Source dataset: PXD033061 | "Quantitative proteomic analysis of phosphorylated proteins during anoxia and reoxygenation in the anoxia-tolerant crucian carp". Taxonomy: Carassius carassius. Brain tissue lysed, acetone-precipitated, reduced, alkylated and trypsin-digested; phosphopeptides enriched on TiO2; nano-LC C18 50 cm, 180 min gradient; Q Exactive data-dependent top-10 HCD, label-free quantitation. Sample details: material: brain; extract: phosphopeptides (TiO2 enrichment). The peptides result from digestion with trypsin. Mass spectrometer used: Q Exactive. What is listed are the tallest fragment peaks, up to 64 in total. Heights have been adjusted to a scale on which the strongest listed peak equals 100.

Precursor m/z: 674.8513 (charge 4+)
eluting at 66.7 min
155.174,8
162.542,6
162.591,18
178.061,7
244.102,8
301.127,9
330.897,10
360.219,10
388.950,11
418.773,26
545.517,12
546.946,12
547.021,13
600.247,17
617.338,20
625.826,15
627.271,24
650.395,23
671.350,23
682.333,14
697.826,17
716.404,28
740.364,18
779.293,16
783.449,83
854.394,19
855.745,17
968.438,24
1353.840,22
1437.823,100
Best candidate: TSSHDVLNNYQQRPQVLVGHYIK
Posterior probability: 90%
Mods: none
Monoisotopic mass: 2695.3830 Da
Matched intensity: 49%
Bonds covered: 7 of 22
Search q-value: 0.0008
Observed mass: 2695.376 Da
Residues the ladder does not order: T1-V6, L7-N8, Q12-L17, G19-K23
Marked peaks:
1437.823	y12
783.449	y13²⁺
716.404	y6
627.271	b6
968.438	b9
617.338	y5
854.394	b8
301.127	internal-HY